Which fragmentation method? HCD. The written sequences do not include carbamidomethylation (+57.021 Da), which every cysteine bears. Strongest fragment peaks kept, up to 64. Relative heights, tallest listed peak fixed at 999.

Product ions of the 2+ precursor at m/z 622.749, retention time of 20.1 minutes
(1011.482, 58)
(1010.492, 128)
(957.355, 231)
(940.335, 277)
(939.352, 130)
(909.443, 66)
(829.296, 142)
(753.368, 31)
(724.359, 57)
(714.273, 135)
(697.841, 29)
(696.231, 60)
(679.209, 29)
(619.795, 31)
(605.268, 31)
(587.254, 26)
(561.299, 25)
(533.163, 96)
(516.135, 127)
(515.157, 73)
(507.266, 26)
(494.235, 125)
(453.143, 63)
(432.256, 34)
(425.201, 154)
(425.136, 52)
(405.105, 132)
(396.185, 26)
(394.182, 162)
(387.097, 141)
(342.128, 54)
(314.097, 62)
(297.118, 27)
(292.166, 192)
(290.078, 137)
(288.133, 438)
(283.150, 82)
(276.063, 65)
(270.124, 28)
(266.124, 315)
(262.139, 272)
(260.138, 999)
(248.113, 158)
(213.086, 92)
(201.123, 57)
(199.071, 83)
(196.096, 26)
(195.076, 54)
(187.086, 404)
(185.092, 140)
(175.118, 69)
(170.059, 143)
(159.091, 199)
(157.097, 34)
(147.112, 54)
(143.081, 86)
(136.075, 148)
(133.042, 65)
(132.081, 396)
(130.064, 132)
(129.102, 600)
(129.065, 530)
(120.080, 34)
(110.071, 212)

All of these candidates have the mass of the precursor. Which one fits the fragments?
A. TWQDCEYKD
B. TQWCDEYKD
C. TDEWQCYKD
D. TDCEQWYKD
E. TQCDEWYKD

Which one? A, TWQDCEYKD.

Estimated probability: 0.99
Annotation: 262.14: y2, 425.20: y3, 714.27: y5, 829.30: y6, 957.36: y7, 288.13: b2, 939.35: y7-H2O, 940.34: y7-NH3, 270.12: b2-H2O, 260.14: a2, 387.10: int. DCE-H2O, 405.11: int. DCE, 453.14: int. CEY, 533.16: int. QDCE, 133.04: imm C(cam), 136.08: imm Y, 159.09: imm W